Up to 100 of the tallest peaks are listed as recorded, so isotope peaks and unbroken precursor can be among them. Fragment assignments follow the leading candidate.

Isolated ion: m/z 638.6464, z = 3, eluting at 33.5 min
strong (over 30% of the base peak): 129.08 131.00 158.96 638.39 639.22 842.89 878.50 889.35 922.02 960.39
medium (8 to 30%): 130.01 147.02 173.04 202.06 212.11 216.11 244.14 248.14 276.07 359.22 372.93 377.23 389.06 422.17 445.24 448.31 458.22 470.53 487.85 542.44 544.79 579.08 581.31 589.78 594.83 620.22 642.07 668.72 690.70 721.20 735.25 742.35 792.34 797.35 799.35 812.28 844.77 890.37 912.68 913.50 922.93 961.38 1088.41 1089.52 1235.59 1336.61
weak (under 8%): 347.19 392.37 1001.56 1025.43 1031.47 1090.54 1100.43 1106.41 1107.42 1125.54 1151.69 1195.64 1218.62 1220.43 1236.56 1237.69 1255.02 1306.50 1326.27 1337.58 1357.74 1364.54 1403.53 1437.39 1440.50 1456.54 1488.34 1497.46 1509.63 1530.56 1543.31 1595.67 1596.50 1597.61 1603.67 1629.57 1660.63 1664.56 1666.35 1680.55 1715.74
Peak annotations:
147.02,y1
248.14,y2
377.23,y3
620.22,y5
721.20,y6
792.34,y7
889.35,y8
445.24,y8++
960.39,y9
1088.41,y10
544.79,y10++
1235.59,y11
1336.61,y12
668.72,y12++
742.35,y13++
799.35,y14++
842.89,y15++
878.50,y16++
922.02,y17++
158.96,b2
216.11,b5++
1025.43,b10
129.08,y1-H2O
359.22,y3-H2O
1218.62,y11-NH3
212.11,b3-H2O
131.00,a2
202.06,a3
890.37,y8 13C
961.38,y9 13C
1089.52,y10 13C
1236.56,y11 13C
1337.58,y12 13C
Best hit: ASASNFTFKAPATNEETK
Confidence: 99%
Runners-up: none close
PTMs: none | Calculated monoisotopic mass: 1912.9167 Da | Mass error: +0.4 ppm | Share of listed intensity explained: 60% | Bond coverage: 16 of 17 | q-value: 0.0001 | Protein match: Nuclear pore complex protein Nup153 (ranbp2.L, A0A8J1MB46) | Precursor neutral mass: 1912.917 Da | Order not shown by the fragments: N14-E15

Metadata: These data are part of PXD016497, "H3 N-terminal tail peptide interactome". The sample comes from Xenopus laevis. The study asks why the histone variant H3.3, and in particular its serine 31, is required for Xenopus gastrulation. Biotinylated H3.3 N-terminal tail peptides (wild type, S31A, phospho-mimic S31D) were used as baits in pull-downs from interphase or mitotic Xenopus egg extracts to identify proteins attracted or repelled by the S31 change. Streptavidin beads carrying biotinylated H3.3 tail peptides incubated with interphase or mitotic egg extracts, washed, on-bead trypsin/LysC digestion, C18 StageTip desalting; RSLCnano nanoLC coupled to an Orbitrap Fusion Tribrid; Sequest HF search (Proteome Discoverer). Conditions of this sample: material: egg extract; extract: biotinylated H3.3 N-terminal tail peptide pull-down, streptavidin beads. Protease used: trypsin. Fragment ions were generated by HCD. Fragments were measured at unit resolution, so match them within 0.5 m/z.